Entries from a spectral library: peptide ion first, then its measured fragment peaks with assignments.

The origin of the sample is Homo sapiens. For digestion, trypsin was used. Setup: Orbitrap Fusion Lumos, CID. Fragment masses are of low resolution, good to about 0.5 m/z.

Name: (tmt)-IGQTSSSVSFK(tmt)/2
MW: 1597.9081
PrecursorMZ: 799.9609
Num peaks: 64
230.14 161
315.19 144 a1
343.35 237 b1
376.34 318 y1
400.31 98 b2
417.21 81
500.27 83 a3
523.37 298 y2
528.38 362 b3
585.30 96
601.31 43 a4
610.36 785 y3
611.33 48
629.38 277 b4
688.44 37 a5
698.47 56 b5-H2O
709.47 242 y4
716.46 142 b5
721.35 63
722.93 48
755.71 39
768.81 92
775.58 87
778.05 355
782.01 96
785.04 331
791.12 959 precursor-H2O 2+
862.60 85
872.51 127 b7-H2O
883.51 372 y6
890.46 294 b7
961.55 117 a8
970.49 496 y7
971.54 175
989.55 420 b8
990.74 43 b8 isotope
1053.64 54 y8-H2O
1058.52 58 b9-H2O
1071.61 450 y8
1072.63 54 y8 isotope
1075.44 52
1076.54 356 b9
1182.38 55
1195.57 69 a10
1199.61 142 y9
1205.71 169 b10-H2O
1206.58 38
1223.60 259 b10
1238.67 57 y10-H2O
1241.64 177
1242.59 44
1256.67 999 y10
1257.70 89 y10 isotope
1351.78 66
1369.71 322
1408.67 48
1423.70 61
1426.79 59
1440.80 310
1441.75 656
1442.78 414
1443.66 61
1444.78 639
1445.97 79
Match confidence: near certain

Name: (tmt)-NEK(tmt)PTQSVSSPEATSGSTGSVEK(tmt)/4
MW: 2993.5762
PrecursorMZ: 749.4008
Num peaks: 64
376.22 71 y1
377.32 25 y1 isotope
504.28 16
505.33 470 y2
506.38 162 y2 isotope
604.45 49 y3
605.36 24 y3 isotope
633.32 37
639.27 46
662.32 35
663.08 17
672.19 54
681.35 101
691.48 43
704.25 59
705.93 20
707.07 20
710.43 24
715.77 92 b9 2+
717.11 52
717.93 28
728.22 36
729.19 23
730.37 30
731.73 21
734.63 43
736.33 196
737.62 52
738.33 18
740.79 360
756.95 18
759.15 92 b10 2+
763.13 211
764.93 22
769.06 46
780.12 16
782.93 16
786.35 40
792.12 119
793.01 16
798.19 63
798.86 17
816.02 21
819.17 124
825.25 999
826.32 51
831.21 249
852.96 19
868.06 20
872.30 58
874.15 120
907.77 82 b13 2+
908.56 36
958.29 56
959.00 35
1001.88 64
1002.60 15
1030.28 49 b16 2+
1031.04 35
1073.97 43
1074.99 22
1124.30 19
1187.62 52
1188.60 27
Match confidence: near certain

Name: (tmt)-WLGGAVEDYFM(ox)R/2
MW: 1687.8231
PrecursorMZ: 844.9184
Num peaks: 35
416.16 17
529.37 16
568.24 41 b3-H2O
632.32 53 y4
673.83 17
683.28 15
746.93 17
773.85 24
799.81 17
812.97 999
814.08 49
823.42 138
824.38 16
836.34 214
837.32 19
876.57 13
885.25 10
887.03 15
899.75 38
900.89 17
901.89 11
913.66 12
915.86 68
920.91 12
924.60 68 b7-H2O
942.59 27 b7
1039.42 14
1057.57 109 b8
1058.63 13 b8 isotope
1096.38 15
1160.51 14
1209.52 15
1220.60 11 b9
1273.52 19
1339.78 10
Match confidence: near certain

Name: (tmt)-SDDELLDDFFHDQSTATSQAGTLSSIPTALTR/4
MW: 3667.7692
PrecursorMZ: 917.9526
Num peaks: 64
658.42 617 y6
659.41 261 y6 isotope
660.39 51
683.60 32
723.19 36
746.29 41
771.52 145 y7
772.49 86 y7 isotope
789.19 42
812.78 52
818.84 382
837.82 54
856.26 33
858.54 185 y8
859.56 164
860.58 52
865.52 250
871.52 194
893.66 37
894.32 31
897.28 61
903.28 807
904.55 110
905.17 50
909.49 64
926.29 59
932.25 181 y19 2+
938.31 305
945.54 279 y9
946.54 179 y9 isotope
947.62 100
948.71 66
949.62 44
955.29 190
961.24 124
967.19 41
989.31 85
993.00 145
998.96 999 y28 3+
1000.52 36
1004.84 130
1024.78 42
1033.81 195 b16 2+
1034.66 76
1058.60 40 y10
1059.60 33 y10 isotope
1075.28 41
1084.31 156 b17 2+
1085.10 88
1088.65 73
1094.76 57
1127.79 44
1132.49 131 b8
1166.09 32
1191.86 85 b19 2+
1192.56 43
1227.38 112 b20 2+
1228.17 51
1255.89 32
1297.51 66
1298.14 31
1441.02 42
1441.75 48
1507.26 31
Match confidence: near certain